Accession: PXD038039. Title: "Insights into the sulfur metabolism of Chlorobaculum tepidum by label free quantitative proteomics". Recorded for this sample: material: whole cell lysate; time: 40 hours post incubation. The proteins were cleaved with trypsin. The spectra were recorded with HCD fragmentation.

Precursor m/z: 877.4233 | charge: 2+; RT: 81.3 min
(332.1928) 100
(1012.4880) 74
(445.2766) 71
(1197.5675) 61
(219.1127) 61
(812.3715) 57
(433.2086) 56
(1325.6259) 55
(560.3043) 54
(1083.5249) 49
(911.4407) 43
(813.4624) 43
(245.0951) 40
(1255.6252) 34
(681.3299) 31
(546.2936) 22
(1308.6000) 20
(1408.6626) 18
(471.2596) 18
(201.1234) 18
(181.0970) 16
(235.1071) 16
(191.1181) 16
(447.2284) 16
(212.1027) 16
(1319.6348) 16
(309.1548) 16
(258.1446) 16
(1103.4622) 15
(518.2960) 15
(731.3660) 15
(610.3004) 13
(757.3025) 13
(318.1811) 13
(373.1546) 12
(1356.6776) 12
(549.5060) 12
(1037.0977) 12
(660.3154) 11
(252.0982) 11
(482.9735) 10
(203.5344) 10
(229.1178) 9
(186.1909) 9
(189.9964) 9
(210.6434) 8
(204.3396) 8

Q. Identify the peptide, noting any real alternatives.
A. {"LAPM[Oxidation]QNATVMAYNASR": "99%"}

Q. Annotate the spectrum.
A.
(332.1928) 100 unassigned
(1012.4880) 74 y9
(445.2766) 71 unassigned
(1197.5675) 61 y11
(219.1127) 61 unassigned
(812.3715) 57 y7
(433.2086) 56 unassigned
(1325.6259) 55 y12
(560.3043) 54 unassigned
(1083.5249) 49 y10
(911.4407) 43 y8
(813.4624) 43 unassigned
(245.0951) 40 unassigned
(1255.6252) 34 unassigned
(681.3299) 31 y6
(546.2936) 22 unassigned
(1308.6000) 20 y12-NH3
(1408.6626) 18 y13-CH4SO
(471.2596) 18 unassigned
(201.1234) 18 unassigned
(181.0970) 16 unassigned
(235.1071) 16 unassigned
(191.1181) 16 unassigned
(447.2284) 16 y4
(212.1027) 16 unassigned
(1319.6348) 16 unassigned
(309.1548) 16 unassigned
(258.1446) 16 unassigned
(1103.4622) 15 unassigned
(518.2960) 15 unassigned
(731.3660) 15 unassigned
(610.3004) 13 y5
(757.3025) 13 unassigned
(318.1811) 13 unassigned
(373.1546) 12 PM[Oxidation]Q internal
(1356.6776) 12 unassigned
(549.5060) 12 unassigned
(1037.0977) 12 unassigned
(660.3154) 11 unassigned
(252.0982) 11 unassigned
(482.9735) 10 unassigned
(203.5344) 10 unassigned
(229.1178) 9 unassigned
(186.1909) 9 unassigned
(189.9964) 9 unassigned
(210.6434) 8 unassigned
(204.3396) 8 unassigned